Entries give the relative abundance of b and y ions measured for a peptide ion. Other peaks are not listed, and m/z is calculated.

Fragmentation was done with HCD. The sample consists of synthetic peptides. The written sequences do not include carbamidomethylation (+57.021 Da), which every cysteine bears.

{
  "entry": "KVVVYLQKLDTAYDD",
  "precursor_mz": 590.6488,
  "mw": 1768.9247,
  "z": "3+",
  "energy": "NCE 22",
  "mz": [134.045, 228.171, 249.072, 327.239, 351.731, 412.135, 415.760, 426.307, 483.172, 536.350, 584.220, 589.371, 593.863, 644.387, 679.906, 702.455, 761.437, 812.331, 818.951, 821.422, 830.513, 940.426, 958.608, 1068.484, 1071.693, 1186.719],
  "rel_int": [49, 3, 100, 9, 4, 19, 2, 21, 2, 4, 3, 27, 14, 12, 88, 15, 76, 1, 99, 2, 13, 3, 1, 2, 1, 1],
  "assignment": ["y1", "b2", "y2", "b3", "b6²⁺", "y3", "b7²⁺", "b4", "y4", "b9²⁺", "y5", "b5", "b10²⁺", "b11²⁺", "b12²⁺", "b6", "b13²⁺", "y7", "b14²⁺", "y14²⁺", "b7", "y8", "b8", "y9", "b9", "b10"]
}

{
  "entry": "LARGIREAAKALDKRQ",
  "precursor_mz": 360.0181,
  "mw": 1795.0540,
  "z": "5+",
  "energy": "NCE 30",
  "mz": [147.076, 185.128, 216.140, 266.164, 273.653, 303.178, 330.195, 334.222, 356.221, 365.714, 379.900, 398.251, 398.743, 429.761, 431.272, 434.262, 455.937, 465.280, 466.944, 469.780, 485.951, 500.799, 533.828, 546.299, 569.346, 659.383, 730.421, 867.516],
  "rel_int": [5, 7, 13, 2, 8, 30, 30, 8, 3, 39, 19, 6, 22, 9, 100, 27, 2, 5, 2, 24, 10, 4, 19, 98, 7, 24, 18, 2],
  "assignment": ["y1", "b2", "y3²⁺", "b7³⁺", "y4²⁺", "y2", "y5²⁺", "b6²⁺", "b10³⁺", "y6²⁺", "b11³⁺", "b4", "b7²⁺", "y7²⁺", "y3", "b8²⁺", "b13³⁺", "y8²⁺", "y12³⁺", "b9²⁺", "y13³⁺", "y9²⁺", "b10²⁺", "y4", "b11²⁺", "y5", "y6", "b8"]
}

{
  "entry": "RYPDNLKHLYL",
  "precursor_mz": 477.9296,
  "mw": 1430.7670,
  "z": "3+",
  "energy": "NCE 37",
  "mz": [132.102, 295.165, 320.172, 408.249, 512.770, 532.251, 545.308, 569.312, 646.294, 650.844, 673.403, 759.378, 786.487, 887.473, 1024.532],
  "rel_int": [33, 26, 51, 2, 37, 100, 3, 63, 49, 3, 9, 40, 3, 83, 3],
  "assignment": ["y1", "y2", "b2", "y3", "b8²⁺", "b4", "y4", "b9²⁺", "b5", "b10²⁺", "y5", "b6", "y6", "b7", "b8"]
}

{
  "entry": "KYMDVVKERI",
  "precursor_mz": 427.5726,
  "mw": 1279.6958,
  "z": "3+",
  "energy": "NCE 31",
  "mz": [132.102, 273.174, 288.203, 292.166, 322.708, 372.242, 417.246, 423.206, 429.756, 495.276, 538.233, 545.341, 576.808, 637.301, 644.409, 736.370, 743.477, 858.504, 989.545],
  "rel_int": [4, 6, 10, 3, 8, 9, 37, 4, 14, 24, 17, 100, 30, 12, 47, 1, 15, 41, 9],
  "assignment": ["y1", "y4²⁺", "y2", "b2", "y5²⁺", "y6²⁺", "y3", "b3", "y7²⁺", "y8²⁺", "b4", "y4", "y9²⁺", "b5", "y5", "b6", "y6", "y7", "y8"]
}

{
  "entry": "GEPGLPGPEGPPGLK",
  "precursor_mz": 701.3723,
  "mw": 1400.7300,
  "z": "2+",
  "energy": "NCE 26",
  "mz": [147.113, 187.071, 260.197, 284.124, 317.218, 341.146, 397.724, 414.271, 426.235, 454.230, 474.761, 511.324, 531.303, 551.282, 559.814, 568.345, 608.340, 672.862, 697.388, 705.357, 794.441, 834.399, 851.462, 891.421, 948.515, 988.473, 1061.599, 1085.526, 1118.620, 1215.673, 1255.632],
  "rel_int": [1, 2, 1, 1, 1, 5, 1, 1, 9, 38, 27, 1, 3, 1, 1, 3, 100, 1, 1, 1, 2, 1, 3, 1, 69, 1, 1, 1, 1, 2, 1],
  "assignment": ["y1", "b2", "y2", "b3", "y3", "b4", "y8²⁺", "y4", "y9²⁺", "b5", "y10²⁺", "y5", "y11²⁺", "b6", "y12²⁺", "y6", "y13²⁺", "y14²⁺", "y7", "b8", "y8", "b9", "y9", "b10", "y10", "b11", "y11", "b12", "y12", "y13", "b14"]
}

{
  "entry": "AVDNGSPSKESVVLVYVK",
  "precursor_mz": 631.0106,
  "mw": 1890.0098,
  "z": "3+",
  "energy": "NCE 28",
  "mz": [147.113, 171.113, 246.181, 286.140, 360.736, 409.245, 493.233, 508.313, 536.749, 544.236, 582.355, 621.397, 674.398, 717.914, 720.465, 746.424, 803.446, 819.534, 860.959, 906.566, 910.494, 985.458, 1035.609, 1072.491, 1171.559],
  "rel_int": [6, 21, 6, 6, 1, 6, 1, 9, 1, 2, 2, 12, 20, 5, 18, 13, 24, 2, 100, 4, 3, 1, 2, 3, 3],
  "assignment": ["y1", "b2", "y2", "b3", "y6²⁺", "y3", "b10²⁺", "y4", "b11²⁺", "b6", "y10²⁺", "y5", "y12²⁺", "y13²⁺", "y6", "y14²⁺", "y15²⁺", "y7", "y16²⁺", "y8", "y17²⁺", "b10", "y9", "b11", "b12"]
}

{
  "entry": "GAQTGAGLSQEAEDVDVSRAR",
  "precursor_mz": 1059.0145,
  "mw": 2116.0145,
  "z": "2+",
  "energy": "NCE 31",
  "mz": [175.119, 246.156, 257.124, 486.231, 489.289, 588.358, 656.336, 703.385, 731.350, 743.368, 802.453, 816.403, 851.921, 880.432, 917.480, 930.956, 994.985, 1000.469, 1030.504, 1046.522, 1117.560, 1200.549, 1246.602, 1315.576, 1529.671, 1631.798],
  "rel_int": [31, 15, 8, 5, 8, 100, 7, 12, 10, 6, 85, 19, 9, 21, 14, 20, 12, 8, 7, 8, 15, 8, 6, 16, 18, 6],
  "assignment": ["y1", "y2", "b3", "b6", "y4", "y5", "b8", "y6", "y13²⁺", "b9", "y7", "y15²⁺", "y16²⁺", "y17²⁺", "y8", "y18²⁺", "y19²⁺", "b11", "y20²⁺", "y9", "y10", "b13", "y11", "b14", "b16", "y15"]
}

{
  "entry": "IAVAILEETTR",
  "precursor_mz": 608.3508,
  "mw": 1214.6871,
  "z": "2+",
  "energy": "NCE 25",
  "mz": [175.119, 185.128, 276.167, 284.197, 355.234, 374.695, 377.214, 431.237, 466.756, 468.318, 506.257, 516.290, 551.809, 581.402, 635.299, 710.445, 748.384, 839.487, 861.468, 932.505, 940.535, 1031.573, 1102.610],
  "rel_int": [4, 48, 6, 43, 50, 1, 7, 7, 2, 33, 18, 17, 2, 11, 57, 3, 100, 2, 58, 72, 1, 33, 11],
  "assignment": ["y1", "b2", "y2", "b3", "b4", "y6²⁺", "y3", "y7²⁺", "y8²⁺", "b5", "y4", "y9²⁺", "y10²⁺", "b6", "y5", "b7", "y6", "b8", "y7", "y8", "b9", "y9", "y10"]
}

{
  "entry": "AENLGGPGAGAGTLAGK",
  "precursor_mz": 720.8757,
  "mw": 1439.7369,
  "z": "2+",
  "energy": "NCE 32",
  "mz": [147.113, 201.087, 204.134, 275.171, 315.130, 388.255, 428.214, 450.251, 478.762, 485.235, 489.303, 542.257, 546.325, 563.814, 617.362, 620.836, 674.383, 745.420, 767.368, 802.442, 824.390, 895.427, 899.495, 956.516, 1013.537, 1053.496, 1126.621, 1237.617, 1240.664],
  "rel_int": [5, 47, 25, 24, 100, 12, 11, 17, 5, 6, 7, 6, 22, 3, 10, 1, 47, 12, 2, 11, 1, 1, 67, 43, 92, 1, 10, 1, 3],
  "assignment": ["y1", "b2", "y2", "y3", "b3", "y4", "b4", "y11²⁺", "y12²⁺", "b5", "y5", "b6", "y6", "y14²⁺", "y7", "y15²⁺", "y8", "y9", "b9", "y10", "b10", "b11", "y11", "y12", "y13", "b13", "y14", "b15", "y15"]
}

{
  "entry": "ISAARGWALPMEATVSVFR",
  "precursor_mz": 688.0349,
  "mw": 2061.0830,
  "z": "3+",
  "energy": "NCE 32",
  "mz": [175.119, 201.123, 322.187, 421.256, 508.288, 512.290, 568.792, 607.356, 642.332, 708.404, 742.399, 779.441, 813.437, 860.454, 908.484, 926.521, 931.491, 975.007, 1039.524, 1136.577, 1154.614],
  "rel_int": [14, 5, 4, 8, 26, 5, 25, 25, 4, 40, 6, 36, 61, 7, 52, 100, 6, 8, 24, 49, 4],
  "assignment": ["y1", "b2", "y2", "y3", "y4", "b10²⁺", "y10²⁺", "y5", "b12²⁺", "y6", "b7", "y7", "b8", "y15²⁺", "y8", "b9", "y17²⁺", "y18²⁺", "y9", "y10", "b11"]
}

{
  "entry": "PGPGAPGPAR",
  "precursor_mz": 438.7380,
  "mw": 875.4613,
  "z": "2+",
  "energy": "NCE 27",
  "mz": [155.081, 175.119, 249.145, 252.134, 309.156, 361.701, 380.193, 390.212, 400.230, 497.283, 568.320, 625.342, 722.394, 779.416],
  "rel_int": [19, 4, 3, 1, 4, 100, 35, 13, 3, 81, 8, 13, 21, 37],
  "assignment": ["b2", "y1", "y5²⁺", "b3", "b4", "y8²⁺", "b5", "y9²⁺", "y4", "y5", "y6", "y7", "y8", "y9"]
}

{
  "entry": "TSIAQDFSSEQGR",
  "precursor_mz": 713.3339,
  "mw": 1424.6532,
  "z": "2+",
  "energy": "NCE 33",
  "mz": [175.119, 189.087, 232.140, 302.171, 360.199, 373.208, 489.242, 527.233, 562.752, 576.274, 616.294, 663.306, 810.374, 925.401, 1053.460, 1124.497, 1237.581],
  "rel_int": [32, 54, 18, 42, 32, 27, 10, 6, 3, 38, 6, 71, 83, 100, 62, 79, 8],
  "assignment": ["y1", "b2", "y2", "b3", "y3", "b4", "y4", "y9²⁺", "y10²⁺", "y5", "b6", "y6", "y7", "y8", "y9", "y10", "y11"]
}